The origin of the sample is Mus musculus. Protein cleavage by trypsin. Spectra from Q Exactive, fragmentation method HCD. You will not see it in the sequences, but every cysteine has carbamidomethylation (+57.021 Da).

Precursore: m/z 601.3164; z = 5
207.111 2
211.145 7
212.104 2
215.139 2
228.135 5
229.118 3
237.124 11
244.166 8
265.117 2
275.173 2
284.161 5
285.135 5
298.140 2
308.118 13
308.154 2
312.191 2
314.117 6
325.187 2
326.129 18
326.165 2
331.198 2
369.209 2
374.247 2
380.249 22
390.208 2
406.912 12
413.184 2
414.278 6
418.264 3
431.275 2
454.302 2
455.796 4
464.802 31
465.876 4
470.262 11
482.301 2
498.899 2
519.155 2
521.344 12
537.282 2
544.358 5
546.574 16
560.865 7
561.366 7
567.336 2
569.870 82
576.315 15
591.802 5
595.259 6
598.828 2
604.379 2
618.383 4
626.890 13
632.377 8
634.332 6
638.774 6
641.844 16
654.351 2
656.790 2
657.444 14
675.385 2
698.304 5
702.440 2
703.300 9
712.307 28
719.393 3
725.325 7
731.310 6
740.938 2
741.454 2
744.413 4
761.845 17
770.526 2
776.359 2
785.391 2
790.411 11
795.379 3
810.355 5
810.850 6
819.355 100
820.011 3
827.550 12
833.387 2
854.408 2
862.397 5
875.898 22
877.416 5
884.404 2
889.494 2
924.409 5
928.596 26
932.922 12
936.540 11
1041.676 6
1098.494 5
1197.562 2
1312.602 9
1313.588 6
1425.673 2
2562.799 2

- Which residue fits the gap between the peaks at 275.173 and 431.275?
  Gap: 156.102 | Match: arginine (R) | Residue mass: 156.101

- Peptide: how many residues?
  It has 27 residues.

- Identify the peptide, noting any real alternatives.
  GMHPNKEEHESFVDINPLTGIILRGAK, 0.99

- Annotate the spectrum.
  211.145 int PL | 212.104 int PN | 215.139 int LT | 228.135 int IN | 229.118 int DI | 275.173 y3 | 308.118 b3-H2O | 312.191 int PLT | 325.187 int INP | 326.129 b3 | 380.249 y11³⁺ | 414.278 y8²⁺ | 418.264 y12³⁺ | 431.275 y4 | 455.796 y9-H2O²⁺ | 464.802 y9²⁺ | 482.301 int PLTGI | 521.344 y10²⁺ | 544.358 y5 | 546.574 b14³⁺ | 560.865 y11-H2O²⁺ | 561.366 y11-H2O²⁺+i | 569.870 y11²⁺ | 595.259 b10²⁺ | 618.383 y12-NH3²⁺ | 626.890 y12²⁺ | 638.774 b11²⁺ | 657.444 y6 | 703.300 b12-H2O²⁺ | 712.307 b12²⁺ | 761.845 b13²⁺ | 770.526 y7 | 776.359 b7-H2O | 810.355 b14-H2O²⁺ | 810.850 b14-NH3²⁺ | 819.355 b14²⁺ | 827.550 y8 | 875.898 b15²⁺ | 924.409 b16-NH3²⁺ | 928.596 y9 | 932.922 b16²⁺ | 1041.676 y10